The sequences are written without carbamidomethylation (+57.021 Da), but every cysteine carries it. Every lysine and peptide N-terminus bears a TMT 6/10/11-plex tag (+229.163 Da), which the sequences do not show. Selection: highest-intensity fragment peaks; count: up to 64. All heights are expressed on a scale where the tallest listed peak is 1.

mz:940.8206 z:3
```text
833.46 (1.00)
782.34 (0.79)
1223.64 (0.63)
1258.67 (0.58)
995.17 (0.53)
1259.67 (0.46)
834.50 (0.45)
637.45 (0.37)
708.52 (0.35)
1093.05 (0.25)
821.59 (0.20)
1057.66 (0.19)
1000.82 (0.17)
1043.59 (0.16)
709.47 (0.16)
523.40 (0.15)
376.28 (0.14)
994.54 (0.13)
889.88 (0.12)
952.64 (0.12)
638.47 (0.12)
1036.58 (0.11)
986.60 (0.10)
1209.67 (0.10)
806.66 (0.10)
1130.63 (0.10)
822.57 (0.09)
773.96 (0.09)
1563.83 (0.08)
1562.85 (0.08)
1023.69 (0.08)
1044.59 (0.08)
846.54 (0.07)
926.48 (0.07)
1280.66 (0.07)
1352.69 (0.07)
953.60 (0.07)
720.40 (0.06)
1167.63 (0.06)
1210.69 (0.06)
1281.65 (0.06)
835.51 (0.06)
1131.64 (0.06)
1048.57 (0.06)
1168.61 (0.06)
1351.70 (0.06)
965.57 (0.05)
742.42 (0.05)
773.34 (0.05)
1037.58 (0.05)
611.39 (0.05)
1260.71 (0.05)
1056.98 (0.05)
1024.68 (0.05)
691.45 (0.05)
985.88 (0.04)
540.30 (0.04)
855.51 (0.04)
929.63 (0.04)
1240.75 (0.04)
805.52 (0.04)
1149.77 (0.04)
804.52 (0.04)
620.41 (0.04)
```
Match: ECSNIPLSQPQQGEAMLANFK [0.99]
Mods: only the fixed ones
Formula: C116[13C]8H200N30[15N]2O38S2
Calculated mass: 2819.4352 Da
Error: +1.7 ppm
Matched intensity: 70%
Backbone bonds with an ion: 14 of 20
Protein: Gigaxonin (GAN, Q9H2C0)
Residues: 247-267
Neutral mass: 2819.440 Da
Order not shown by the fragments: E1-N4, P6-L7, P10-Q11, G13-E14
Ion assignments:
m/z 376.28: y1
m/z 523.40: y2
m/z 620.41: y3-NH3
m/z 637.45: y3
m/z 638.47: y3 isotope
m/z 691.45: y4-NH3
m/z 708.52: y4
m/z 709.47: y4 isotope
m/z 720.40: b4
m/z 742.42: b11++
m/z 782.34: y12++
m/z 804.52: y5-NH3
m/z 805.52: a5
m/z 806.66: b12++
m/z 821.59: y5
m/z 822.57: y5 isotope
m/z 833.46: b5
m/z 834.50: b5 isotope
m/z 889.88: y14++
m/z 952.64: y6
m/z 953.60: y6 isotope
m/z 994.54: y16++
m/z 1000.82: b16++
m/z 1023.69: y7
m/z 1024.68: y7 isotope
m/z 1043.59: b7
m/z 1044.59: b7 isotope
m/z 1056.98: b17++
m/z 1130.63: b8
m/z 1131.64: b8 isotope
m/z 1149.77: b19++
m/z 1209.67: y9
m/z 1210.69: y9 isotope
m/z 1240.75: b9-H2O
m/z 1258.67: b9
m/z 1259.67: b9 isotope
m/z 1562.85: y12
m/z 1563.83: y12 isotope

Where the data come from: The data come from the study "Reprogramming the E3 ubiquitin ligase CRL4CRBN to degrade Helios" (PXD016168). The sample was prepared from Homo sapiens. Recorded for this sample: run type: fraction series; strain: Jurkat; material: cells; health: T-cell acute lymphoblastic leukemia cell line; time: 4 hours; tmt channels: vehicle (DMSO) x3, ALV1 1 µM, ALV2 1 µM; fraction: 24. The protease here was trypsin. The instrument was Orbitrap Fusion Lumos, and the fragmentation method was CID. MS2 resolution: low (0.5 m/z tolerance).